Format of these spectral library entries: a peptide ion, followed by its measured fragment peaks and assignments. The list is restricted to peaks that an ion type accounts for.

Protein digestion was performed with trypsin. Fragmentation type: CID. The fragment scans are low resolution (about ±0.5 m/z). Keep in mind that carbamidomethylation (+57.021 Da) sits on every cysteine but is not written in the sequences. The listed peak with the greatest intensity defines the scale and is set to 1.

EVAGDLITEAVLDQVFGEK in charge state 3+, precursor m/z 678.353
[
(333.0 0.508) = y3
(480.1 0.506) = y4
(500.2 0.174) = b10++
(549.8 0.422) = b11++
(579.1 0.193) = y5
(597.2 0.507) = b12-H2O++
(606.2 0.307) = b12++
(664.1 0.484) = b13++
(724.8 0.256) = y13++
(777.3 1.000) = b15++
(781.3 0.487) = y14++
(822.1 0.589) = y7
(823.2 0.285) = y7 isotope
(838.8 0.218) = y15++
(851.0 0.920) = b16++
(867.5 0.350) = y16++
(879.5 0.164) = b17++
(903.1 0.549) = y17++
(935.3 0.477) = y8
(936.2 0.188) = y8 isotope
]
How sure: secure

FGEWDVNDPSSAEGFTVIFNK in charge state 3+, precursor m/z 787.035
[
(407.9 0.398) = y3
(408.9 0.099) = y3 isotope
(521.1 0.455) = y4
(522.1 0.197) = y4 isotope
(620.2 0.156) = y5
(698.7 0.185) = y13++
(721.3 0.282) = y6
(722.2 0.111) = y6 isotope
(734.1 0.287) = b6
(813.3 0.150) = y15++
(848.1 0.161) = b7
(868.2 0.144) = y7
(870.3 0.164) = b16++
(910.8 1.000) = b17-H2O++
(919.9 0.187) = b17++
(925.2 0.359) = y8
(926.1 0.209) = y8 isotope
(963.1 0.353) = b8
(964.2 0.261) = b8 isotope
(976.3 0.501) = b18++
(1050.0 0.183) = b19++
(1054.2 0.100) = y9
]
How sure: secure

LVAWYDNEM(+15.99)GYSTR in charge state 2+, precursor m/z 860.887
[
(363.1 0.809) = y3
(364.0 0.161) = y3 isotope
(442.1 0.252) = a4
(470.1 0.222) = b4
(583.0 0.442) = y5
(605.1 0.149) = a5
(633.2 0.320) = b5
(719.3 0.855) = y11++
(729.9 0.385) = y6
(731.0 0.153) = y6 isotope
(748.1 0.296) = b6
(754.8 1.000) = y12++
(851.9 0.513) = p-H2O++
(973.2 0.432) = y8
(974.1 0.276) = y8 isotope
(1088.1 0.791) = y9
(1089.0 0.496) = y9 isotope
(1251.2 0.592) = y10
(1358.2 0.257) = b11
(1359.2 0.204) = b11 isotope
]
How sure: secure

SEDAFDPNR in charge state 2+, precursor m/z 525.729
[
(189.0 0.046) = a2
(217.1 0.120) = b2
(331.9 0.107) = b3
(386.0 0.175) = y3
(402.8 0.116) = b4
(482.2 0.102) = y8++
(484.0 0.045) = y4-NH3
(501.0 0.279) = y4
(502.0 0.088) = y4 isotope
(516.2 0.854) = p-H2O++
(517.4 1.000) = p-NH3++
(532.0 0.068) = b5-H2O
(550.0 0.100) = b5
(648.0 0.213) = y5
(649.0 0.111) = y5 isotope
(664.9 0.077) = b6
(719.1 0.144) = y6
(720.2 0.063) = y6 isotope
(834.1 0.229) = y7
(835.1 0.151) = y7 isotope
]
How sure: secure

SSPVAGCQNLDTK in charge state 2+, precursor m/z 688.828
[
(248.1 0.031) = y2
(343.0 0.025) = a4
(363.1 0.035) = y3
(371.0 0.034) = b4
(424.1 0.037) = b5-H2O
(442.0 0.056) = b5
(590.0 0.023) = y5
(601.8 1.000) = y11++
(878.2 0.028) = y7
(935.1 0.153) = y8
(936.2 0.091) = y8 isotope
(1006.2 0.093) = y9
(1007.2 0.066) = y9 isotope
(1014.1 0.034) = b10
(1129.1 0.030) = b11
]
How sure: secure